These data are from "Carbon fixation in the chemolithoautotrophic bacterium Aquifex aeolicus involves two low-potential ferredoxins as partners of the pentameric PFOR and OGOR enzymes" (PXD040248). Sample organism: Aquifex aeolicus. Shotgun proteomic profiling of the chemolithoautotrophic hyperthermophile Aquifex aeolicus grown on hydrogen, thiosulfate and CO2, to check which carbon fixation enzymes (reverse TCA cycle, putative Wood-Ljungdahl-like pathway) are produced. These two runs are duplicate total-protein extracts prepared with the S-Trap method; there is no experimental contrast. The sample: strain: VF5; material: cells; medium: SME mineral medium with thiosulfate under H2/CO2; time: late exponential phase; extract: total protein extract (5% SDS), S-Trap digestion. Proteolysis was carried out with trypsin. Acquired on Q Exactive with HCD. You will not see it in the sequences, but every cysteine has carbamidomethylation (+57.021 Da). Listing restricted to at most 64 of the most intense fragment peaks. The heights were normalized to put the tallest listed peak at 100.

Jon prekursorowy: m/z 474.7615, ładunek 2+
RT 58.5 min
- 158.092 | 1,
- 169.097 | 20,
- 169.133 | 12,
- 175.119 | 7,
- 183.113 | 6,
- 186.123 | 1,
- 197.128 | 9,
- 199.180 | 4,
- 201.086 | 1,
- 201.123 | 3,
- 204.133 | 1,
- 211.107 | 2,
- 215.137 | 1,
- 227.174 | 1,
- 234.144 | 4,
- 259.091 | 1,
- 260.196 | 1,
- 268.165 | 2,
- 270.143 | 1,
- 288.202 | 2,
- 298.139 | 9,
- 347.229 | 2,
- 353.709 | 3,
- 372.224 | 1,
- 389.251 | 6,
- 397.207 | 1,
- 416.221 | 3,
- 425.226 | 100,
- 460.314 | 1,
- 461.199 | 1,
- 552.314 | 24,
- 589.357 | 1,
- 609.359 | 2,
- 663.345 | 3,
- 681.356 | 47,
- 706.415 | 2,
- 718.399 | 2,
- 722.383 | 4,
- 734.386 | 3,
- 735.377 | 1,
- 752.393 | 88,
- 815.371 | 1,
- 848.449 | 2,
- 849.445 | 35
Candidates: {"VPAEYTLR": "99%"}
Chemical formula: C43H69N11O13; Calculated mass: 947.5076 Da; Share of listed intensity explained: 89%; Backbone bonds with an ion: 7 of 7; Protein match: DNA-directed RNA polymerase subunit beta (rpoB, O67762); Organism: Aquifex aeolicus; Precursor neutral mass: 947.508 Da
Peak identities:
- 158.092 | 1 y1-NH3,
- 169.097 | 20 internal PA,
- 169.133 | 12 a2,
- 175.119 | 7 y1,
- 183.113 | 6 n/a,
- 186.123 | 1 n/a,
- 197.128 | 9 b2,
- 199.180 | 4 n/a,
- 201.086 | 1 internal AE,
- 201.123 | 3 n/a,
- 204.133 | 1 n/a,
- 211.107 | 2 n/a,
- 215.137 | 1 internal TL,
- 227.174 | 1 n/a,
- 234.144 | 4 n/a,
- 259.091 | 1 n/a,
- 260.196 | 1 n/a,
- 268.165 | 2 b3,
- 270.143 | 1 n/a,
- 288.202 | 2 y2,
- 298.139 | 9 internal PAE,
- 347.229 | 2 n/a,
- 353.709 | 3 n/a,
- 372.224 | 1 y3-NH3,
- 389.251 | 6 y3,
- 397.207 | 1 b4,
- 416.221 | 3 y7-H2O 2+,
- 425.226 | 100 y7 2+,
- 460.314 | 1 n/a,
- 461.199 | 1 internal PAEY,
- 552.314 | 24 y4,
- 589.357 | 1 n/a,
- 609.359 | 2 n/a,
- 663.345 | 3 y5-H2O,
- 681.356 | 47 y5,
- 706.415 | 2 n/a,
- 718.399 | 2 n/a,
- 722.383 | 4 n/a,
- 734.386 | 3 y6-H2O,
- 735.377 | 1 n/a,
- 752.393 | 88 y6,
- 815.371 | 1 n/a,
- 848.449 | 2 n/a,
- 849.445 | 35 y7